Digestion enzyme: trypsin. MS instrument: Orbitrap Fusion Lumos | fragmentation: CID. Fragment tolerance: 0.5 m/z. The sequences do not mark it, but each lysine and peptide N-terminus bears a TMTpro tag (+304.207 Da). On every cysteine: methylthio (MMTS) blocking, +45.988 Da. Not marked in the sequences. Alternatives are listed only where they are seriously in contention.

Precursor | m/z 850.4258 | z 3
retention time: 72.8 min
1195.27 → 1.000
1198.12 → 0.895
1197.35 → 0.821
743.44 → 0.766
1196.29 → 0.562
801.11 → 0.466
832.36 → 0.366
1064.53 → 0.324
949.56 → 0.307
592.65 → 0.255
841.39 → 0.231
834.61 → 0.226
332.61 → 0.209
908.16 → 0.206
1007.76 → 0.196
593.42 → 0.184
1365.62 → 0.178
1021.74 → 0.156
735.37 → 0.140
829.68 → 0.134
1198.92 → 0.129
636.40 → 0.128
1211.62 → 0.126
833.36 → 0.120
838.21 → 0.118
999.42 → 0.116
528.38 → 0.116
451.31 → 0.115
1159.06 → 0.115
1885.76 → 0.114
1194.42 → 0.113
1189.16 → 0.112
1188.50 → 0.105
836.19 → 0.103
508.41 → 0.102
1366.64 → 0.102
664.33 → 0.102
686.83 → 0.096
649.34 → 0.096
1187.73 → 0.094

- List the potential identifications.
  TETVVDDWDEEFDRGK
Estimated probability: 0.99

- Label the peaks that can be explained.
  y3^2 = 332.61 | y1 = 451.31 | y2 = 508.41 | y6^2 or y10-18^3 = 528.38 | b3 = 636.40 | y3 = 664.33 | b4 = 735.37 | y9^2 = 743.44 | y10^2 = 801.11 | b5 = 834.61 | y12^2 = 908.16 | b6 = 949.56 | y14^2 = 1007.76 | b14^2 = 1021.74 | b7 = 1064.53 | b9 = 1365.62 | b9 M+1 = 1366.64 | b13 = 1885.76

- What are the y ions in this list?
  y1, y2, y3, y9, y10, y12 and y14.

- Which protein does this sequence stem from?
  Ubiquitin carboxyl-terminal hydrolase 36 (USP36, Q9P275), residues 1065 to 1080.

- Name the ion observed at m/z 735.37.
  Assignment for m/z 735.37: b4, i.e. the first 4 residues (TETV), charge 1+.

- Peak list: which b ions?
  b3, b4, b5, b6, b7, b9, b13 and b14.